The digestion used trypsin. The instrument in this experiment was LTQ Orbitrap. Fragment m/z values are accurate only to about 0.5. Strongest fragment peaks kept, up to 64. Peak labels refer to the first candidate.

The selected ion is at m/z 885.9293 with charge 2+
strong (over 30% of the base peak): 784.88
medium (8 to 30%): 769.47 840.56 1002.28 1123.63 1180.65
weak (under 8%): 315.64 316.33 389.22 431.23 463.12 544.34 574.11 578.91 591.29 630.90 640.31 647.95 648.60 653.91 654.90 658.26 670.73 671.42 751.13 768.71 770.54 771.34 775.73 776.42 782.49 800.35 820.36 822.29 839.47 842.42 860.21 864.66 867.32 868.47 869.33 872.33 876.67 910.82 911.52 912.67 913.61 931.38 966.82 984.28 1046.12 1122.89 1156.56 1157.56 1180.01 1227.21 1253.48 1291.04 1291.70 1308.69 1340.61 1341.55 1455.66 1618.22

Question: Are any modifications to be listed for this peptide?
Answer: Yes, specifically a heavy SILAC label on K17.

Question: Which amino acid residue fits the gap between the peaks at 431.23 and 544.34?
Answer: gap=113.11; residue=leucine or isoleucine (L/I); residue mass=113.08

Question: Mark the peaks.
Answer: {"y2 +YK[Label:13C(6)]": 316.33, "y3 +D": 431.23, "y4 +L": 544.34, "y7 +PGA": 769.47, "y8 +A": 840.56, "y9 +A": 911.52, "y11 +PD": 1123.63, "y12 +G": 1180.65, "y13 +Q": 1308.69, "y15++ +PY": 784.88, "y16++ +A": 820.36, "b5": 591.29, "b9": 931.38, "b10 +A": 1002.28, "b12 +PG": 1156.56, "b14 +AL": 1340.61, "b15 +D": 1455.66, "y13-NH3": 1291.70, "b8-H2O": 842.42, "y7 M+1": 770.54, "y9 M+1": 912.67, "b12 M+1": 1157.56, "b14 M+1": 1341.55}

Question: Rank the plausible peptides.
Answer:
1. MAPYQGPDAAPGALDYK[Label:13C(6)]	very strong

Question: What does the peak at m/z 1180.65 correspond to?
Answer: m/z 1180.65 is y12: the last 12 residues (GPDAAPGALDYK), charge 1+.